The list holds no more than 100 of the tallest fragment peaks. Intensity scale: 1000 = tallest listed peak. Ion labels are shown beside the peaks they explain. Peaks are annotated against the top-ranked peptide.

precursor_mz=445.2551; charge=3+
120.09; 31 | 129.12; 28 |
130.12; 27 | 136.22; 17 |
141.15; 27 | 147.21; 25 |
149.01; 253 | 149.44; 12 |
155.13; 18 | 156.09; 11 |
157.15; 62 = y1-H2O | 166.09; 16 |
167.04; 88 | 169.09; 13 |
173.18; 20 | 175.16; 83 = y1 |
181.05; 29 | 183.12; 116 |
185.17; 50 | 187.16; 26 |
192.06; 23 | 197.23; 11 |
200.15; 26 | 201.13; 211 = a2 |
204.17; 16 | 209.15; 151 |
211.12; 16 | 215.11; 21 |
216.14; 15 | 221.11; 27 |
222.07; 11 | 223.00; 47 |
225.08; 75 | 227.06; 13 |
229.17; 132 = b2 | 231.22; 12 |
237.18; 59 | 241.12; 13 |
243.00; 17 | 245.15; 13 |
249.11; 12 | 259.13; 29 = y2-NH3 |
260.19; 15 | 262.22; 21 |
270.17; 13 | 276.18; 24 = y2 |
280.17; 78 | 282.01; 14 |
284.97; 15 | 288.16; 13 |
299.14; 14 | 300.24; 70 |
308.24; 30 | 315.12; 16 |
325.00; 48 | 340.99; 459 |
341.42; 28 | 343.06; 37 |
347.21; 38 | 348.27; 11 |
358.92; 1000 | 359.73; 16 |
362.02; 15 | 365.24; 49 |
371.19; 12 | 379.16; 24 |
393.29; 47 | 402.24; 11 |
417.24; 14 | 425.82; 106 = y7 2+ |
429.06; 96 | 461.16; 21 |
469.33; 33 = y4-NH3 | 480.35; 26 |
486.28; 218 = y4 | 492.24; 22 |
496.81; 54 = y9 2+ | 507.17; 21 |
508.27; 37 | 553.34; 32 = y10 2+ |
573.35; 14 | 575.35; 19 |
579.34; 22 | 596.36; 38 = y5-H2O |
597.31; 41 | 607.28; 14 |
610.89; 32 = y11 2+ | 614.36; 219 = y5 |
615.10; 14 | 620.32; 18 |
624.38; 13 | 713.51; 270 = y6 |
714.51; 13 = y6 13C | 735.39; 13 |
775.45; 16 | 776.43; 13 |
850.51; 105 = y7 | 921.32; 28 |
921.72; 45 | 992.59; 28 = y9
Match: LDLAAHVQPITR
How sure: 99%
Formula: C59H100N18O17
Error: -5.9 ppm
Matched intensity: 30%
Bond coverage: 9 of 11
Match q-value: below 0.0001
Organism: Prymnesium parvum
Residues whose order the peaks leave open: P9-I10

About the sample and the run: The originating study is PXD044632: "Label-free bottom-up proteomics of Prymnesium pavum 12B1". The biological material was derived from Prymnesium parvum. Experimental condition: strain: 12B1; material: lyophilized cell pellet; extract: tryptic peptides (urea/SDS lysate). Enzyme used for proteolysis: trypsin. Which instrument and fragmentation? Orbitrap Fusion and HCD. Expect fragment mass errors of up to 0.5 m/z.